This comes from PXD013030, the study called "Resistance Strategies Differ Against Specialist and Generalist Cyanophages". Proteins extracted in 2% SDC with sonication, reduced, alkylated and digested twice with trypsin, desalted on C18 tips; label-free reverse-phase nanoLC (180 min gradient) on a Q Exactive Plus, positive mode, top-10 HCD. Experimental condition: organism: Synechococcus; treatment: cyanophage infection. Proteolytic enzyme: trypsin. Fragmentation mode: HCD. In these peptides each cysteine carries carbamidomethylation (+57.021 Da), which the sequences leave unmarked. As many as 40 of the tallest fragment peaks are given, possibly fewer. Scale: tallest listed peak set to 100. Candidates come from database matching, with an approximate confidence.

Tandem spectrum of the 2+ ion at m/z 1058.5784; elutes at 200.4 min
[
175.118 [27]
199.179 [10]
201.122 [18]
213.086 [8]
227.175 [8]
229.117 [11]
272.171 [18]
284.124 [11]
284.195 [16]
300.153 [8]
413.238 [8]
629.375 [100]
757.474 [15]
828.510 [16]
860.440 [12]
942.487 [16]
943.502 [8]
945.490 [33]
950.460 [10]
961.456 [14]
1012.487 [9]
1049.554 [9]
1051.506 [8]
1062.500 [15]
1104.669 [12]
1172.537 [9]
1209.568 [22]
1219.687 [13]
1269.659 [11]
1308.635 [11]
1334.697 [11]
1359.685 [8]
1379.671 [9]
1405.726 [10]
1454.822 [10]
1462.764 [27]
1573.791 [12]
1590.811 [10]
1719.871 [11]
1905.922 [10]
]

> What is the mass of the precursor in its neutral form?
Neutral mass: 2115.142 Da; formula: (m/z − 1.00728) × 2.

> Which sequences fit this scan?
IIGLEQGADDYLAKPFLPR
Match confidence: high

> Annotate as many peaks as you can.
y1 (175.118); a2 (199.179); b2 (227.175); y2 (272.171); b3 (284.195); int GLE (300.153); int IGLE (413.238); y5 (629.375); y6 (757.474); y7 (828.510); y15 2+ (860.440); y17 2+ (945.490); b10 (1012.487); p-H2O 2+ (1049.554); y9 (1104.669); y10 (1219.687); y11 (1334.697); b13 (1359.685); y12 (1405.726); y13 (1462.764); y14-NH3 (1573.791); y14 (1590.811); y15 (1719.871)

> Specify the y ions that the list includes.
y1, y2, y5, y6, y7, y9, y10, y11, y12, y13, y14, y15 and y17.

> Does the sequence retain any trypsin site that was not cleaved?
Zero missed sites.

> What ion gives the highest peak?
For m/z 629.375, the assignment is y5: the last 5 residues (PFLPR), charge 1+.